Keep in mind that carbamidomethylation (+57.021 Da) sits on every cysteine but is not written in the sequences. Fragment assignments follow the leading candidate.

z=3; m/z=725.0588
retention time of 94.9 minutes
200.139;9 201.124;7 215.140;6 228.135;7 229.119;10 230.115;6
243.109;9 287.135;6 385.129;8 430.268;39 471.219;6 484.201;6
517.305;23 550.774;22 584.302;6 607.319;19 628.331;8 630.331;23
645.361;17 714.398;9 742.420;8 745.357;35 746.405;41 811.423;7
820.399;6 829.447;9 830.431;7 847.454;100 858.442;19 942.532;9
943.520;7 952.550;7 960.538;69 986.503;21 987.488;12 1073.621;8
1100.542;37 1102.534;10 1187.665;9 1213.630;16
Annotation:
430.268: y4
517.305: y5
645.361: y6
746.405: y7
847.454: y8
960.538: y9
1073.621: y10
1187.665: y11
630.331: b5
745.357: b6
858.442: b7
986.503: b8
1100.542: b9
550.774: b9^2+
1213.630: b10
607.319: b10^2+
628.331: y6-NH3
829.447: y8-H2O
830.431: y8-NH3
942.532: y9-H2O
943.520: y9-NH3
200.139: int NL-CO
201.124: int ID-CO
215.140: int LT
228.135: int NL
229.119: int ID
230.115: int TQ
243.109: int QN
471.219: int DLQN
Candidates:
#1 KEQMIDLQNLLTTQSPSVK (99%)
PTMs: none; Formula: C93H161N25O32S; Precursor error: +3.9 ppm; Backbone bonds with an ion: 11 of 18; From protein: U3 small nucleolar RNA-associated protein 14 homolog A (UTP14A, Q9BVJ6); Species: Homo sapiens; Measured neutral mass: 2172.155 Da; Order not fixed by the main ion series: K1-I5, P16-K19

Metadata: This one is from Homo sapiens. The proteins underwent trypsin digestion. Method used for fragmentation: HCD.